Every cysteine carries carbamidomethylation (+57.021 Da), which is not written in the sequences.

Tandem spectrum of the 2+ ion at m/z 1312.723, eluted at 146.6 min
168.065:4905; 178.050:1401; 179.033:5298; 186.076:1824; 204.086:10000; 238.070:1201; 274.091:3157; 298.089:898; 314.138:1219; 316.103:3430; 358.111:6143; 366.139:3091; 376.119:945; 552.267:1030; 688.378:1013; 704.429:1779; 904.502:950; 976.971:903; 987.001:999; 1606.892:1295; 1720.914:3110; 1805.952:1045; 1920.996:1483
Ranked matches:
1. RPYSLAISAYALSLVDEAPSLFLK, probability 0.60
Measured neutral mass: 2623.431 Da
Peaks accounted for: 1720.91 b16; 704.43 y6; 1921.00 b18; 1805.95 y17-H2O; 688.38 b6; 904.50 y8

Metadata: Species sampled: Salmo salar. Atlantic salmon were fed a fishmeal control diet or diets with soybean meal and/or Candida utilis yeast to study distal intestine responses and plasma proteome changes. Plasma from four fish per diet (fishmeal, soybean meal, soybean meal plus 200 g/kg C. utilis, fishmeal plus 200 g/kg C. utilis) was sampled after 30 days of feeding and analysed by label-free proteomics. Sample conditions: material: blood plasma. The digestion used trypsin. Analysis was carried out on Q Exactive.